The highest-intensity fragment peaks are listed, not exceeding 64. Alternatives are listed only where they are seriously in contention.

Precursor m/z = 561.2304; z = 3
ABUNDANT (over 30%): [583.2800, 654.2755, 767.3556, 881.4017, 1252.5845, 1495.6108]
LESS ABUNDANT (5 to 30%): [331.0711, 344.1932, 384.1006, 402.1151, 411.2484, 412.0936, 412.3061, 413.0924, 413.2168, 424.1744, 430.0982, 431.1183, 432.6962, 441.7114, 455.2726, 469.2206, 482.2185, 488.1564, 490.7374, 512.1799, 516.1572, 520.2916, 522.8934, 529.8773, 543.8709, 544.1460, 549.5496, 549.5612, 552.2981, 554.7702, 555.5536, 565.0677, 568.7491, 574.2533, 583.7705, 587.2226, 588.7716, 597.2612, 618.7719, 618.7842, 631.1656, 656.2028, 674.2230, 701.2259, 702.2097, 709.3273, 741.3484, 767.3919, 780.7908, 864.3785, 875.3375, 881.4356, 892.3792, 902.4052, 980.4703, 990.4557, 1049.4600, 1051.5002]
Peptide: DAY(+79.97)SGGAVNLY(+79.97)HVR - 0.98
Modified residues: phosphorylation on Y3 and phosphorylation on Y11
Calculated mass: 1680.6699 Da
Precursor error: -0.3 ppm
Bonds covered: 10 of 13
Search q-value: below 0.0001
Source protein: Proteasome subunit beta type-5 (PSMB5, P28074)
Species: Homo sapiens
Precursor neutral mass: 1680.669 Da
Residues the ladder does not order: D1-A2, H12-R14
Fragment annotation: 331.0711 [internal-Y(+79.97)S], 411.2484 [y3], 412.0936 [b3-H2O], 430.0982 [b3], 432.6962 [y6-NH3^2], 482.2185 [y7-NH3^2], 490.7374 [y7^2], 554.7702 [y9^2], 555.5536 [prec-NH3^3], 583.2800 [y10^2], 631.1656 [b6], 654.2755 [y4], 702.2097 [b7], 767.3556 [y5], 864.3785 [y6-NH3], 881.4017 [y6], 980.4703 [y7], 1051.5002 [y8], 1252.5845 [y11], 1495.6108 [y12]

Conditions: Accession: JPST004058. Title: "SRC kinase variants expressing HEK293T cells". The sample was sourced from Homo sapiens. Sample conditions: strain: HEK293T; material: cell lysate; extract: TiO2 phosphopeptide enrichment. Proteins were digested with trypsin.